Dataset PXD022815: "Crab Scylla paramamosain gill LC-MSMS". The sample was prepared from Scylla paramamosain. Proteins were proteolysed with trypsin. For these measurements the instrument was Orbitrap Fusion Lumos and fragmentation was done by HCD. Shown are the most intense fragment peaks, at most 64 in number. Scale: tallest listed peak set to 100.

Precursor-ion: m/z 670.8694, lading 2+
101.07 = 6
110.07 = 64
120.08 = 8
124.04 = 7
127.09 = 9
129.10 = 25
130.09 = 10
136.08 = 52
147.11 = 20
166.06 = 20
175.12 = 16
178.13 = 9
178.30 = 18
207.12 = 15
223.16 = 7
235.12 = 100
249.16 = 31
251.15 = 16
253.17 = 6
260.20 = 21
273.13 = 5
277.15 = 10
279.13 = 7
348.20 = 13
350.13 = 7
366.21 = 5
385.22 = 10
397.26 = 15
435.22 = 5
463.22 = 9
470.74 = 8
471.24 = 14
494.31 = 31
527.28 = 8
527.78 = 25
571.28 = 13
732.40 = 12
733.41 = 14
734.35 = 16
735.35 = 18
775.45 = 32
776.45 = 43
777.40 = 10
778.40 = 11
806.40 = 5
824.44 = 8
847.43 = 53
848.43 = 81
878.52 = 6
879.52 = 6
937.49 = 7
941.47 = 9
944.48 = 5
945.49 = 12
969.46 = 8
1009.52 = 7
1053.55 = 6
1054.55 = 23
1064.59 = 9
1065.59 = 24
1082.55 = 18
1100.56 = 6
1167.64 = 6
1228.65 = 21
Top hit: IYGEIRDPHLK (confidence 99%)
Modifications: none; Elemental formula: C61H97N17O17; Calculated monoisotopic mass: 1339.7248 Da; Explained intensity: 37%; Bonds covered: 7 of 10; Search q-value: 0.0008; Order not shown by the fragments: I1-Y2, G3-E4, I5-R6
Peaks accounted for:
imm. H	110.07
y1-H2O	129.10
y1-NH3	130.09
imm. Y	136.08
y1	147.11
a2	249.16
y2	260.20
b2	277.15
PHL internal	348.20
YGE internal	350.13
IRD internal	385.22
y3	397.26
a4	435.22
b4	463.22
y4	494.31
b6	732.40
b7	847.43
y7	878.52
y7 M+1	879.52
b8	944.48
y9	1064.59